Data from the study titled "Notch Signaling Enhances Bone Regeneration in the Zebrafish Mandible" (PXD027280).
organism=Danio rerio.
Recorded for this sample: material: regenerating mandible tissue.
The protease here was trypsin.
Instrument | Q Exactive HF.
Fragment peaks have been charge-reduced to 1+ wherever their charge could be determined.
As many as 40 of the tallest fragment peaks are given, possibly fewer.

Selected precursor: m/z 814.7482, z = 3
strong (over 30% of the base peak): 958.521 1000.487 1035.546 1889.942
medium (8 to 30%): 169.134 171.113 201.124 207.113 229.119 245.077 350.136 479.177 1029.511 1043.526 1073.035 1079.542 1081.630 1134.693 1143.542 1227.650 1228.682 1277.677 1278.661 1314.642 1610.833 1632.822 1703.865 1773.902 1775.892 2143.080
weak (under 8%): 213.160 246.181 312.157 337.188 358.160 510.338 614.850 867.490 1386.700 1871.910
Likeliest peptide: GIEGPVDAAFVC(cam)EDHHVVHIIK
Confidence in the match: 90%
Other candidates: n/a
Elemental formula: C109H168N30O32S | Mass error: +2.7 ppm | Intensity explained: 28% | Cleavages seen: 8 of 21 | From protein: Hemopexin (hpx, Q6PHG2) | Position in protein: 350-371 | Peptide ends: one end was not made by the enzyme
Peak labels: 171.113 is b2, 312.157 is int. PVD, 510.338 is y4, 1043.526 is y18²⁺, 1386.700 is y11, 1632.822 is y13, 1703.865 is y14, 1871.910 is y16-H2O, 1889.942 is y16, 2143.080 is y19